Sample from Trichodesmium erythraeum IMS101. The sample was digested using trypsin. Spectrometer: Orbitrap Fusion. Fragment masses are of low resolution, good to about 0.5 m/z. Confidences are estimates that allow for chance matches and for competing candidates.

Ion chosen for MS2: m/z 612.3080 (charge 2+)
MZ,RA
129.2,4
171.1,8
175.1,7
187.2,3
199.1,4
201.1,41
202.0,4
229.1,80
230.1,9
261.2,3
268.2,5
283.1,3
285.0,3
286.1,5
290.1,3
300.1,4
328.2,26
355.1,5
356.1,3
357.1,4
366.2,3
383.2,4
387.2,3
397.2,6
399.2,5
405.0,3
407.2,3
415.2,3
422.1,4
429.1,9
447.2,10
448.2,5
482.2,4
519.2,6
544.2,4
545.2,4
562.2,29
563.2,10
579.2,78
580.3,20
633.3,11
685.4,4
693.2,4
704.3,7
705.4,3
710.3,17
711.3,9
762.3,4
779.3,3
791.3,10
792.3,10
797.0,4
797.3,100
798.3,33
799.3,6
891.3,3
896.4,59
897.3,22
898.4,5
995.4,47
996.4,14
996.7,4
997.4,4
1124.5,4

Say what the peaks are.
175.1  y1
201.1  a2
229.1  b2
290.1  y5 2+
300.1  a3
328.2  b3
407.2  y3-H2O
482.2  y4
562.2  y5-NH3
563.2  y5-NH3 M+1
579.2  y5
580.3  y5 M+1
693.2  y6-NH3
710.3  y6
711.3  y6 M+1
779.3  y7-H2O
797.3  y7
798.3  y7 M+1
799.3  b8
896.4  y8
897.3  y8 M+1
995.4  y9
996.4  y9 M+1
1124.5  y10

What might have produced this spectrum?
* VEVVSMPGSYR (firm)